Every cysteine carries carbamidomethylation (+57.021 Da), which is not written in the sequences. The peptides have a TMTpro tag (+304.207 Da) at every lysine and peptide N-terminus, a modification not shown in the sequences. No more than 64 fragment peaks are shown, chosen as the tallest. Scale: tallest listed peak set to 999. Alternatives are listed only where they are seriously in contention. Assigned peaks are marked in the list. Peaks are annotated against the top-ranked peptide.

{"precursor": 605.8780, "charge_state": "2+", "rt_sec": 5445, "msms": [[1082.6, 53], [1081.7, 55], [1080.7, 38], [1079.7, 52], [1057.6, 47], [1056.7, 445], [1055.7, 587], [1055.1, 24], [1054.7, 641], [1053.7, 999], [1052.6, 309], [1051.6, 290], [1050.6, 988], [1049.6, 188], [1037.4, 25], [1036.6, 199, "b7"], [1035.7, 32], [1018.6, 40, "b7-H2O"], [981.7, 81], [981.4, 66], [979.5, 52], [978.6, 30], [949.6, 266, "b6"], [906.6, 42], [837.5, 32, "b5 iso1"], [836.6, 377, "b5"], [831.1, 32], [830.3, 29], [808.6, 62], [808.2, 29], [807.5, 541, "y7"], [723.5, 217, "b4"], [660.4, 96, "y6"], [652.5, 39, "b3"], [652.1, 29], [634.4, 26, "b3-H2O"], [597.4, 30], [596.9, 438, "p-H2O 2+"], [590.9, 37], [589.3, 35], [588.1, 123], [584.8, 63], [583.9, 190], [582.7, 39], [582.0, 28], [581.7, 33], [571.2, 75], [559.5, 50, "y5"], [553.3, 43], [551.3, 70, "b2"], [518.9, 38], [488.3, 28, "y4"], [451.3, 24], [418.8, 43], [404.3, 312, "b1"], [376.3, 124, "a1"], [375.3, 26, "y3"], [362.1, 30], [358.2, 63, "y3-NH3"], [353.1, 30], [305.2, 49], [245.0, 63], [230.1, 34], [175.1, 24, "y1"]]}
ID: VFTALLSR
Confidence: 0.99
Elemental formula: C50[13C]7H96N12[15N]2O14
Protein: Uncharacterized protein (KY5_6179, A0A291QI47)
Residues: 144-151
Precursor neutral mass: 1209.741 Da
Order not shown by the fragments: none

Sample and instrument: Sample: Streptomyces formicae. Experimental condition: material: whole-cell biomass; medium: SFM agar; time: 5 days growth. Cleaved with trypsin. Mass spectrometer Orbitrap Eclipse, fragmentation CID. The fragment scans are low resolution (about ±0.5 m/z).